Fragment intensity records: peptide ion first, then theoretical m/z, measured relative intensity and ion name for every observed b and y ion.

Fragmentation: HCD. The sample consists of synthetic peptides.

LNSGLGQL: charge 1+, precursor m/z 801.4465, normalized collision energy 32
372.1878  100 b4+
228.1343  53 b2+
317.1819  41 y3+
315.1663  37 b3+
260.1605  30 y2+
485.2718  27 b5+
574.3195  24 y6+
670.3519  20 b7+
430.2660  16 y4+
542.2933  16 b6+
487.2875  13 y5+
688.3624  11 y7+

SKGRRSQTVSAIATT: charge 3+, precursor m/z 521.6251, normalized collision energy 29
671.8811  100 b13++
672.3900  62 b6+
636.3625  60 b12++
579.8206  29 b11++
722.4050  20 b14++
120.0655  18 y1+
221.1132  14 y2+
544.3020  1 b10++

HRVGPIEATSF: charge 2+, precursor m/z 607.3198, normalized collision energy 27
430.7405  100 b8++
481.2643  81 b9++
253.1183  63 y2+
860.4737  56 b8+
524.7803  48 b10++
395.2219  41 b7++
789.4366  41 b7+
961.5214  37 b9+
166.0863  30 y1+
660.3940  26 b6+
354.1660  19 y3+
294.1673  15 b2+
330.7007  7 b6++
393.2357  7 b3+
450.2572  7 b4+
920.4724  7 y9+
1048.5535  7 b10+
1076.5735  7 y10+
425.2031  4 y4+
554.2457  4 y5+